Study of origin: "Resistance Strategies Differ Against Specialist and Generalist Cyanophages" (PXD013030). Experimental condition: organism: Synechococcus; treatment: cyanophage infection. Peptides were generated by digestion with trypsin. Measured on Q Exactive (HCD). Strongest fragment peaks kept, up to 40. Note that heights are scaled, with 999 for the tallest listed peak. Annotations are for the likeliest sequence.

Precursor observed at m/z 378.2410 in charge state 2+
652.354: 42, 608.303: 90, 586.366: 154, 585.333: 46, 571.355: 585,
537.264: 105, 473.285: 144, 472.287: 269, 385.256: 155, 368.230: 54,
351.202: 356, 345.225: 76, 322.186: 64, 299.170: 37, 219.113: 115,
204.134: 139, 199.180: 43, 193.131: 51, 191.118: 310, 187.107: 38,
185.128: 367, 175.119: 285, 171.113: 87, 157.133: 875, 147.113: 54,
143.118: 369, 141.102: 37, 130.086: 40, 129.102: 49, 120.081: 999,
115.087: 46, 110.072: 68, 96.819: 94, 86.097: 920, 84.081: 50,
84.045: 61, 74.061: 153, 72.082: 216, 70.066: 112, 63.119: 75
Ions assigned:
ion	m/z
y(1)	175.119
y(3)	385.256
y(4)	472.287
y(5)	571.355
b(2)	185.128
y(3)-NH3	368.230
a(2)	157.133
internal-VS	187.107
immonium P	70.066
immonium V	72.082
immonium L/I	86.097
Likeliest peptide: AIVSPIR (confidence 95%)
Modifications: none; Formula: C34H62N10O9; Calculated monoisotopic mass: 754.4701 Da; Precursor mass error: -3.5 ppm; Explained intensity: 49%; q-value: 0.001; Precursor neutral mass: 754.467 Da